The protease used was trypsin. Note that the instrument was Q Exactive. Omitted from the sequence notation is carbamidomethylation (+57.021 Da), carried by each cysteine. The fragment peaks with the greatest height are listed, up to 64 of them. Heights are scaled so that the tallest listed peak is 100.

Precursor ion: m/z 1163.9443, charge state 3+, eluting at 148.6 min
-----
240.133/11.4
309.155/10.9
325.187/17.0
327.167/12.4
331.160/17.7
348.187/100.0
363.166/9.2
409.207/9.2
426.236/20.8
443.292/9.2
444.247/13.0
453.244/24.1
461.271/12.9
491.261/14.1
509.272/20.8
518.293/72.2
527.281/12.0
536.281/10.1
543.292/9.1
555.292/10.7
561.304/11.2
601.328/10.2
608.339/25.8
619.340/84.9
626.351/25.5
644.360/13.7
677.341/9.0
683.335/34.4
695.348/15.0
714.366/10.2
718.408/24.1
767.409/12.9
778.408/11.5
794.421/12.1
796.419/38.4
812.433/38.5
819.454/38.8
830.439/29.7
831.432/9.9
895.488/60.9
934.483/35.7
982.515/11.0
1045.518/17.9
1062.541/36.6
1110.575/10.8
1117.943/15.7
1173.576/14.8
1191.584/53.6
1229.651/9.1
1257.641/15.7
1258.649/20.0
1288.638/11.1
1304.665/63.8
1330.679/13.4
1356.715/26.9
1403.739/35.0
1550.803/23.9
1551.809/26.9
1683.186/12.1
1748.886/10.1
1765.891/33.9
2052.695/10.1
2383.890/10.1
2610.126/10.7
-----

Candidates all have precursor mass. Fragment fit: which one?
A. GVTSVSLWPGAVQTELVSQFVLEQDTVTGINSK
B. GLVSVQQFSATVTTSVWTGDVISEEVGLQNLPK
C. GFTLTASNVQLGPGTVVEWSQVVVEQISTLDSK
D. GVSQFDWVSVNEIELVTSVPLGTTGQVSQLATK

Candidate A: GVTSVSLWPGAVQTELVSQFVLEQDTVTGINSK. Ion matches (b and y): 17 for A, 0 for B, 0 for C and 0 for D.

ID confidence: 0.99
Interpreted peaks:
y3+: 348.187
y6+: 619.340
y5+: 518.293
y12+: 1304.665
y11+: 1191.584
y8+: 819.454
b8-H2O+: 812.433
y10+: 1062.541
y9+: 934.483
y13+: 1403.739
y16+: 1765.891
b8+: 830.439
y14+ 13C: 1551.809
b7-H2O+: 626.351
y7+: 718.408
internal-PGAVQ: 453.244
y14+: 1550.803
b5-H2O+: 426.236
y10-NH3+: 1045.518
y3-NH3+: 331.160
internal-PGAV: 325.187
y11-H2O+: 1173.576
b7+: 644.360
y25++: 1330.679
b5+: 444.247
y4+: 461.271
b4-H2O+: 327.167
b3-H2O+: 240.133
y6-H2O+: 601.328
internal-SQF: 363.166